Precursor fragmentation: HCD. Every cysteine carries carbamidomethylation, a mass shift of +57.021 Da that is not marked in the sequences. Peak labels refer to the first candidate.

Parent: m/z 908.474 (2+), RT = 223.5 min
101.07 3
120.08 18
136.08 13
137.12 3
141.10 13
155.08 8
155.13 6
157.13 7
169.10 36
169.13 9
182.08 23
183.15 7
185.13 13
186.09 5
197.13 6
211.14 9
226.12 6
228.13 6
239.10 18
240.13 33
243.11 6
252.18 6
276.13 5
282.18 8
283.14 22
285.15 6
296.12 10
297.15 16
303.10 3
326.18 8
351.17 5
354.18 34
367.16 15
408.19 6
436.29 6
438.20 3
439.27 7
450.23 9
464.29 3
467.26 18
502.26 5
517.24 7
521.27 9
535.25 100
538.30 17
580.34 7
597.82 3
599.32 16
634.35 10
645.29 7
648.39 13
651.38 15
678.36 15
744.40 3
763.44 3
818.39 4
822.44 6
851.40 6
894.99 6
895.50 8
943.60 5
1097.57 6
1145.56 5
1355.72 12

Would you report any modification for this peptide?
No modification to report.

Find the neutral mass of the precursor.
1814.933 Da, i.e. (m/z − 1.00728) × 2.

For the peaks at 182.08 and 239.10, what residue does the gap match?
The gap is 57.02, which matches glycine (G), residue mass 57.02.

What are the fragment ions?
182.08	y1 +Y
239.10	y2 +G
296.12	y3 +G
367.16	y4 +A
438.20	y5 +A
535.25	y6 +P
185.13	b2 +AL
282.18	b3 +P
467.26	b5 +AN
538.30	b6 +A
651.38	b7 +I
450.23	b5-NH3
521.27	b6-NH3
634.35	b7-NH3
157.13	a2
439.27	a5
141.10	int PA-CO
169.10	int PA
183.15	int LP-CO
186.09	int AN
211.14	int LP
226.12	int QP
228.13	int LN
240.13	int PAA
243.11	int NQ
276.13	int QF
283.14	int PAN
297.15	int QPA
354.18	int PANA
580.34	int PANAIL
101.07	imm(Q)
120.08	imm(F)
136.08	imm(Y)

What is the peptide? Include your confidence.
ALPANAILNQFQPAAGGY
Confidence: 0.99
Other candidates: none

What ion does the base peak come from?
Peak m/z 535.25 -> y6: the last 6 residues (PAAGGY), charge 1+.

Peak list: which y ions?
y1, y2, y3, y4, y5 and y6.